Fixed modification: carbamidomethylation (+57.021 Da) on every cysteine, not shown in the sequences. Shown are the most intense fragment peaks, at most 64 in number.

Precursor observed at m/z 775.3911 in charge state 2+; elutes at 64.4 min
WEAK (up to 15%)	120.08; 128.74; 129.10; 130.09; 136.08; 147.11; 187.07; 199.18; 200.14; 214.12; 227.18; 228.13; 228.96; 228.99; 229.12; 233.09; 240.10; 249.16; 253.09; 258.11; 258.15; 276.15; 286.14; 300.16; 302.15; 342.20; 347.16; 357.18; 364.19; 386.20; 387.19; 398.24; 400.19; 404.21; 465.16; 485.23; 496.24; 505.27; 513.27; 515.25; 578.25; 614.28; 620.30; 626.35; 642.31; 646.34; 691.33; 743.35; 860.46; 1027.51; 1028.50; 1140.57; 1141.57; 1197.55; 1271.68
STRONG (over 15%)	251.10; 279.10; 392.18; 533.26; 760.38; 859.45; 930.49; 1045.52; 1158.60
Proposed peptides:
1. DYILDAVNLEQEK, 0.99
PTMs: none | Precursor mass error: +0.3 ppm | Backbone bonds with an ion: 11 of 12 | Precursor neutral mass: 1548.768 Da
Labelled peaks: y1-H2O+ (129.10) | y1-NH3+ (130.09) | Y immonium (136.08) | y1+ (147.11) | int. DA (187.07) | int. IL-CO (199.18) | int. NL-CO (200.14) | int. VN (214.12) | int. IL (227.18) | int. NL (228.13) | int. LD (229.12) | int. EQ-H2O (240.10) | a2+ (251.10) | int. EQ (258.11) | y2-H2O+ (258.15) | y2+ (276.15) | b2+ (279.10) | int. DAV (286.14) | int. LDA (300.16) | int. ILD (342.20) | int. NLE (357.18) | a3+ (364.19) | y3-H2O+ (386.20) | y3-NH3+ (387.19) | b3+ (392.18) | int. AVNL (398.24) | int. DAVN (400.19) | y3+ (404.21) | int. NLEQ (485.23) | b4+ (505.27) | y4-H2O+ (515.25) | y4+ (533.26) | b5+ (620.30) | y5+ (646.34) | b6+ (691.33) | y6-NH3+ (743.35) | y6+ (760.38) | y7+ (859.45) | y8+ (930.49) | y9-H2O+ (1027.51) | y9-NH3+ (1028.50) | y9+ (1045.52) | y10-NH3+ (1141.57) | y10+ (1158.60) | y11+ (1271.68)

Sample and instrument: Experimental condition: organism: Metallosphaera javensis; material: whole cells; treatment: none (host monoculture). Protease: trypsin. The instrument in this experiment was Orbitrap Exploris 480; ions were fragmented by HCD.